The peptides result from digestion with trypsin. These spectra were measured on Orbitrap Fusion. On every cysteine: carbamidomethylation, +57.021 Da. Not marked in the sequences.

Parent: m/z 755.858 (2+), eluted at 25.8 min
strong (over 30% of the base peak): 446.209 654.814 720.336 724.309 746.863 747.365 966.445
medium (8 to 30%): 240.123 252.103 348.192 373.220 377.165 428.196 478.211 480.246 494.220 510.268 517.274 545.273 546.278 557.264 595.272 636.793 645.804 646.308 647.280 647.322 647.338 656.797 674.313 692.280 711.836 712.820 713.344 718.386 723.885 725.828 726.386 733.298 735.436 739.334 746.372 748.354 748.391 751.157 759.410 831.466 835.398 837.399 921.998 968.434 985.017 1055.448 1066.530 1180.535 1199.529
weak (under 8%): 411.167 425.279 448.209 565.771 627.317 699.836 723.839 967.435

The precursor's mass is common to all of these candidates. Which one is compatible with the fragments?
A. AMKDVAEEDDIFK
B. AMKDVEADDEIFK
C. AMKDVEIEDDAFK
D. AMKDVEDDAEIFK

Answer: C, AMKDVEIEDDAFK. The number of matched b and y ions is 7 for A, 8 for B, 11 for C and 8 for D.

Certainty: firm
Peak assignments: {"654.81": "y11++", "724.31": "y6", "966.45": "y8", "747.37": "precursor-H2O++ M+1", "746.86": "precursor-H2O++", "720.34": "y12++", "446.21": "b4", "595.27": "y5", "480.25": "y4", "674.31": "b6", "1180.54": "y10", "837.40": "y7", "545.27": "b5", "646.31": "y11-NH3++", "711.84": "y12-NH3++", "428.20": "b4-H2O", "645.80": "y11-H2O++", "1199.53": "b11-H2O", "348.19": "y3-NH3"}